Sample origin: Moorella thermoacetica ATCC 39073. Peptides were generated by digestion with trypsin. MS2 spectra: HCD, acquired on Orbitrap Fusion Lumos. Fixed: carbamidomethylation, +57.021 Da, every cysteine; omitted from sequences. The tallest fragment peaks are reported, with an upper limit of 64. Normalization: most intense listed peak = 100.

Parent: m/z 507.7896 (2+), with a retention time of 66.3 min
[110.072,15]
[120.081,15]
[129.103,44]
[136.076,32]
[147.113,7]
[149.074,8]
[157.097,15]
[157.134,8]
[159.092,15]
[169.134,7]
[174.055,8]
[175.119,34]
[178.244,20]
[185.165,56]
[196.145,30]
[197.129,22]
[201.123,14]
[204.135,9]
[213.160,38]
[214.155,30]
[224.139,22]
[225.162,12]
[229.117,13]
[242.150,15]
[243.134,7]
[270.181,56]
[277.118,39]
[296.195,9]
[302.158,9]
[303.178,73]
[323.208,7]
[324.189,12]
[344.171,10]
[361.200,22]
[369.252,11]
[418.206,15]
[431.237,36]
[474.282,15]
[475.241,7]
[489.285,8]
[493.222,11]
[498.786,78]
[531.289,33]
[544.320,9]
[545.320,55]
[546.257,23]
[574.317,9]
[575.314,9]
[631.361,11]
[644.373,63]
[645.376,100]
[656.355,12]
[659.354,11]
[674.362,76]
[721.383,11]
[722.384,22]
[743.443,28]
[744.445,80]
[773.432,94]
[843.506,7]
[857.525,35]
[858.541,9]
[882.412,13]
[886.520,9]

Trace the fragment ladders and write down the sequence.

The precursor at m/z 507.7896 with charge 2+ has a neutral mass of 1013.565 Da.

y series (read from the C-terminus; start 19.018, water plus a proton):
y1 175.119: +156.101 = R
y2 361.200: +186.081 = W
y3 474.282: +113.082 = L/I
y4 545.320: +71.038 = A
y5 674.362: +129.042 = E
y6 773.432: +99.070 = V
y7 886.520: +113.088 = L/I
Last y ion to whole peptide (MH+): 128.05 = Q

Sequence matched: QLVEAIWR (theoretical mass 1013.566 Da). The steps do not tell L from I, so the letters chosen there are not shown by the ladders.

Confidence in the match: 99%
Explained peaks:
y6+ 773.432
precursor-H2O++ 498.786
y5+ 674.362
y4+ 545.320
y1+ 175.119
a2+ 214.155
b2-H2O+ 224.139
y2+ 361.200
b2+ 242.150
y3+ 474.282
immonium W 159.092
b3-NH3+ 324.189
y5-H2O+ 656.355
y2-NH3+ 344.171
y7+ 886.520
b3-H2O+ 323.208
Further peaks fit a co-eluting peptide: GVLVILDQR (2+), giving b2+ 157.097, b3+ 270.181, y2+ 303.178, b4+ 369.252, y3+ 418.206, y4+ 531.289, y5+ 644.373, y6+ 743.443